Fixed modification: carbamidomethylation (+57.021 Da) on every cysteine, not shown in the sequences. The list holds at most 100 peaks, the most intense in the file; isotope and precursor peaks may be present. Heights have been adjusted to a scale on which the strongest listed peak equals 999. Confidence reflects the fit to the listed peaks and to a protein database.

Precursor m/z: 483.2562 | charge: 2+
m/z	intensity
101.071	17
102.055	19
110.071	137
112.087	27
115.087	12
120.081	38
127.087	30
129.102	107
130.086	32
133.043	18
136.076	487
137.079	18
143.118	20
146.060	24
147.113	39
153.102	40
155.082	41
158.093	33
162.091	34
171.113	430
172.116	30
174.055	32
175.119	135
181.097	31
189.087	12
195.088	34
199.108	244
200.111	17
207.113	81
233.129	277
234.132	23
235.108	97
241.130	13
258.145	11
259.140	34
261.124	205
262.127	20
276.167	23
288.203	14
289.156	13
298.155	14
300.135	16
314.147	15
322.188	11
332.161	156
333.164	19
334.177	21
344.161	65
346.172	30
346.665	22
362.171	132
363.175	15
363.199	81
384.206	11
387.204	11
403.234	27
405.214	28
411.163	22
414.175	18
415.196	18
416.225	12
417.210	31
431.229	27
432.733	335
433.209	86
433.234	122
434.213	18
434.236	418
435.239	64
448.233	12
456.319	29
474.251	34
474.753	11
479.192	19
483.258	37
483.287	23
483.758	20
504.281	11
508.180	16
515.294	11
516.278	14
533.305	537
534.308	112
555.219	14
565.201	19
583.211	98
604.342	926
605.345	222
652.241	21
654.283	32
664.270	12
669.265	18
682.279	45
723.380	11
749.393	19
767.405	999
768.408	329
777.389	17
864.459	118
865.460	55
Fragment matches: no assignments
Call: no reliable match
Measured neutral mass: 964.498 Da

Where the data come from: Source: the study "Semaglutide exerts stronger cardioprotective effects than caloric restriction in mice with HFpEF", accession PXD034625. organism=Mus musculus. Recorded for this sample: material: blood plasma. Digestion enzyme: trypsin. The method of fragmentation was HCD.